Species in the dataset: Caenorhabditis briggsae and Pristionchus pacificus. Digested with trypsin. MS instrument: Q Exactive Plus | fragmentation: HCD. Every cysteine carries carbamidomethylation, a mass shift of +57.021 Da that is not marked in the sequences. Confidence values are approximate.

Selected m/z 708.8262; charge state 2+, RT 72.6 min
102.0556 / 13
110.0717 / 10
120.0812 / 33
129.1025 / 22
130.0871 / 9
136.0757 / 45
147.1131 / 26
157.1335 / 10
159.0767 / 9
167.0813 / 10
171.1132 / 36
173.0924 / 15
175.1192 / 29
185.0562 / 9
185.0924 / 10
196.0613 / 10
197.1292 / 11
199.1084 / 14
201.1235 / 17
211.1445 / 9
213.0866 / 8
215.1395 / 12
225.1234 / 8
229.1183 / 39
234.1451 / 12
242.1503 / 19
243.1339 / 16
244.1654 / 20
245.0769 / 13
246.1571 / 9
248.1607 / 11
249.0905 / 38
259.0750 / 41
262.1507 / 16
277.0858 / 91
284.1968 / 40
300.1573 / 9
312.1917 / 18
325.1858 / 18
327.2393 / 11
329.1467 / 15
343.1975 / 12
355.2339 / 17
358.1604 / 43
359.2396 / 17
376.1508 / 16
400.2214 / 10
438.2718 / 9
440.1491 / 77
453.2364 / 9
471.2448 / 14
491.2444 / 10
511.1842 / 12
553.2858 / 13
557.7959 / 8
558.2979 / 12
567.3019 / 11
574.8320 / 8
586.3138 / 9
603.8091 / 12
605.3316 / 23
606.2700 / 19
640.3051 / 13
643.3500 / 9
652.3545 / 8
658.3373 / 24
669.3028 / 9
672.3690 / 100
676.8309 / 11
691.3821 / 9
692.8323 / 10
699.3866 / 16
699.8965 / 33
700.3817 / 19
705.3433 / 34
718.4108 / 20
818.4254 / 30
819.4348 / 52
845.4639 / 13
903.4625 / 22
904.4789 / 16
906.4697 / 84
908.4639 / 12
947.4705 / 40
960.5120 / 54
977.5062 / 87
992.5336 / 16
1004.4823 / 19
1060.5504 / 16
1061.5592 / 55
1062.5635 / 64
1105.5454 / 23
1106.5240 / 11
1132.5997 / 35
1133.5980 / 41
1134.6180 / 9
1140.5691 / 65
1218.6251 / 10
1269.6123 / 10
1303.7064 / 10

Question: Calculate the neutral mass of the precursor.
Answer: 1415.638 Da [(m/z − 1.00728) × 2].

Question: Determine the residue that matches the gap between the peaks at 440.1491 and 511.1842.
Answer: A gap of 71.0351 fits alanine (A), residue mass 71.0371.

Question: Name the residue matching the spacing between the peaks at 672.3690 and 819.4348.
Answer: Taking the difference yields 147.0658, in agreement with phenylalanine (F), residue mass 147.0684.

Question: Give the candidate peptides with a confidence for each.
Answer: M(ox)EYASFPTDIAR - firm

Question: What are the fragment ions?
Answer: 102.0556: imm E; 120.0812: imm F; 136.0757: imm Y; 175.1192: y1; 213.0866: b2-CH4SO; 246.1571: y2; 249.0905: a2; 259.0750: b2-H2O; 277.0858: b2; 300.1573: internal-DIA; 359.2396: y3; 376.1508: b3-CH4SO; 440.1491: b3; 511.1842: b4; 672.3690: y6; 676.8309: parent-CH4SO++; 819.4348: y7; 906.4697: y8; 977.5062: y9; 1140.5691: y10; 1269.6123: y11

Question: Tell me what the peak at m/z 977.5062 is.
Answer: m/z 977.5062 is assigned as y9, that is, the last 9 residues (ASFPTDIAR), charge 1+.

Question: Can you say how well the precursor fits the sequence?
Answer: m/z (calc) = 708.8268; error = -0.9 ppm.

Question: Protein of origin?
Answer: Uncharacterized protein (WBGene00104457, A0A8R1YJ15, Pristionchus pacificus), residues 387 to 398.

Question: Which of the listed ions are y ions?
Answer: y1, y2, y3, y6, y7, y8, y9, y10 and y11.